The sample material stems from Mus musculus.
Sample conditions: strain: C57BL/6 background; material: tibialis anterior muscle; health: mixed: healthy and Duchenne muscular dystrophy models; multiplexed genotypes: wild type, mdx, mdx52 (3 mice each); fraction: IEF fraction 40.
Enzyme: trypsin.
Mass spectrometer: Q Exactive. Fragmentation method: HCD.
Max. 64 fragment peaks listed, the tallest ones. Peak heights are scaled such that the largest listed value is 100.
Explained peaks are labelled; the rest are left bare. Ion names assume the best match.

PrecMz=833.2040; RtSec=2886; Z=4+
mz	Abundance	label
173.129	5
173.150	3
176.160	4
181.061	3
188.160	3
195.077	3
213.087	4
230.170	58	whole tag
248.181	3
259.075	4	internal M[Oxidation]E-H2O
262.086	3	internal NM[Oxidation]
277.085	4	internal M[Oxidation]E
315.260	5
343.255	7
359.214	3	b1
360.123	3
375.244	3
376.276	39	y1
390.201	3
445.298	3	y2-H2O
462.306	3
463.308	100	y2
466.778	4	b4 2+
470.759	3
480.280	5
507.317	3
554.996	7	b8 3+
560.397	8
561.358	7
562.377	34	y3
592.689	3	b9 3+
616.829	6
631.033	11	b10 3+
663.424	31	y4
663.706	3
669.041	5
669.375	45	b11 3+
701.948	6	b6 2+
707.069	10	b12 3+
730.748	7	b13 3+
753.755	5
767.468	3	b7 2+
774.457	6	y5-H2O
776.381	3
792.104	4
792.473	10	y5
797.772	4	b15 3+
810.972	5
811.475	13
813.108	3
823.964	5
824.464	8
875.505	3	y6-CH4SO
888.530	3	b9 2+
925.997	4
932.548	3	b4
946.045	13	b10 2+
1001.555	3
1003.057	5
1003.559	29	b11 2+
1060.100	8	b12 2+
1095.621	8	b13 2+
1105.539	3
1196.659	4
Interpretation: [TMT6plex]-EK[TMT6plex]SELK[TMT6plex]MEIDDLASNM[Oxidation]ETVSK[TMT6plex], 0.90 / [TMT6plex]-EK[TMT6plex]SELK[TMT6plex]MEIDDM[Oxidation]ASNIETVSK[TMT6plex], 0.05
Mods: a TMT 6/10/11-plex tag on the N-terminus, a TMT 6/10/11-plex tag on K2, a TMT 6/10/11-plex tag on K6, oxidation on M16 and a TMT 6/10/11-plex tag on K21; Formula: C131[13C]16H249N29[15N]4O48S2; Monoisotopic mass: 3328.7917 Da; Precursor error: -1.5 ppm; Intensity explained: 75%; Backbone bonds with an ion: 16 of 20; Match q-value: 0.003; Organism: Mus musculus; Precursor neutral mass: 3328.787 Da